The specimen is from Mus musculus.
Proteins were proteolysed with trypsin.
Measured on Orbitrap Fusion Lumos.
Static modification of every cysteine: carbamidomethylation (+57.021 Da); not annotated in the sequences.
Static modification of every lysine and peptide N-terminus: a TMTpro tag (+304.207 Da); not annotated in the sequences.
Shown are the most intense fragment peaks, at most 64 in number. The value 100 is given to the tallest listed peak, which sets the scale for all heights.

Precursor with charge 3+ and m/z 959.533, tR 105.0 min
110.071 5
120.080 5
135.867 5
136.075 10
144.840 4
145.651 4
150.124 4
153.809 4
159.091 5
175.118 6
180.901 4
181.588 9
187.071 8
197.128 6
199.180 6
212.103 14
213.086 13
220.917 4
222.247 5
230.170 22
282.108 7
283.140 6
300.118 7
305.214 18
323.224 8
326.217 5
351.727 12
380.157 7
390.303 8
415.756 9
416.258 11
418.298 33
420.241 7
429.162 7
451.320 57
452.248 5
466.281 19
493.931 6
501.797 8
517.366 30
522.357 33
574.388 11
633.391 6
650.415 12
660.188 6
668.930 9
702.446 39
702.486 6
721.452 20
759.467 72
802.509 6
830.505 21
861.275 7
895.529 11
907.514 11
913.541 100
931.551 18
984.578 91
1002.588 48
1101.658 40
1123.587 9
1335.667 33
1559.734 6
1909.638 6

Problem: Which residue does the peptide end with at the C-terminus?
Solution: Lysine [K].

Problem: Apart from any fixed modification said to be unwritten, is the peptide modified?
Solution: Modifications to report: none.

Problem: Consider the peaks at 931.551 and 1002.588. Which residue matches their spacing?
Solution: Gap 71.037: alanine (A), residue mass 71.037.

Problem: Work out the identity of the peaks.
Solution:
* 451.320 = y1
* 522.357 = y2
* 650.415 = y3
* 721.452 = y4
* 907.514 = y6
* 1123.587 = y8
* 1335.667 = y10
* 418.298 = b1
* 517.366 = b2
* 574.388 = b3
* 702.446 = b4
* 759.467 = b5
* 830.505 = b6
* 931.551 = b7
* 1002.588 = b8
* 1101.658 = b9
* 633.391 = y3-NH3
* 913.541 = b7-H2O
* 984.578 = b8-H2O
* 390.303 = a1
* 802.509 = a6
* 187.071 = internal EG
* 197.128 = internal VP
* 213.086 = internal PD
* 282.108 = internal PDS-H2O
* 300.118 = internal PDS
* 429.162 = internal PDSE
* 305.214 = intact tag

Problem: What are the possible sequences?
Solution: LVGQGATAVLLDVPDSEGEAQAK
How sure: 99%

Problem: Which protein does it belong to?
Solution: 3-hydroxyacyl-CoA dehydrogenase type-2 (Hsd17b10, A2AFQ2), residues 30 to 52.